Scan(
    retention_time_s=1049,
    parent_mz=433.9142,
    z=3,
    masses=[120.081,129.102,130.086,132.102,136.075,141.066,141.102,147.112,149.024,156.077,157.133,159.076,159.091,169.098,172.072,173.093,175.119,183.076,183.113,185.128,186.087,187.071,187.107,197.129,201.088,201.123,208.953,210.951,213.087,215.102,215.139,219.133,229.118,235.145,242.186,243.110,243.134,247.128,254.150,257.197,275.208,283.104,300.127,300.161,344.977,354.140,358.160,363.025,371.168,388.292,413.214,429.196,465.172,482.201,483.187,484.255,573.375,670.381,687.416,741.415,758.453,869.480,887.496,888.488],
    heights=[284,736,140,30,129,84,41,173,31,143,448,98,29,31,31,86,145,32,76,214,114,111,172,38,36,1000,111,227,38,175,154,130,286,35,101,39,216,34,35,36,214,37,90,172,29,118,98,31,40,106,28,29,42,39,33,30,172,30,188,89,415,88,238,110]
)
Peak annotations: 147.112: y1 +K, 275.208: y2 +K, 388.292: y3 +I, 573.375: y5 +GQ, 687.416: y6 +N, 758.453: y7 +A, 887.496: y8 +E, 185.128: b2 +LA, 129.102: y1-H2O, 130.086: y1-NH3, 257.197: y2-H2O, 869.480: y8-H2O, 157.133: a2, 243.110: internal ANG, 358.160: internal DLE, 371.168: internal ANGQ, 413.214: internal NGQI, 429.196: internal ADLE
Candidates, best first:
  LADLEANGQIKK - secure, 99%
PTMs: none | Chemical formula: C56H98N16O19 | Mass error: +1.0 ppm | Share of listed intensity explained: 40% | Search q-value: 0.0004 | Protein match: 40S ribosomal protein S25 (AA0117_g704, A0A177DVP4) | Protein positions: 68-79 | Observed mass: 1298.721 Da | Specificity: one end was not made by the enzyme

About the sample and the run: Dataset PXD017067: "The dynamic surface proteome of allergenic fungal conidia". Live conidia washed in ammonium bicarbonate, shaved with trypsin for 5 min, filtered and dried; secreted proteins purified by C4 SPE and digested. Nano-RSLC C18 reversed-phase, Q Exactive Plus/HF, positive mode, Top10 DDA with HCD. Conditions of this sample: organism: Alternaria alternata; material: resting conidia. For digestion, trypsin was used.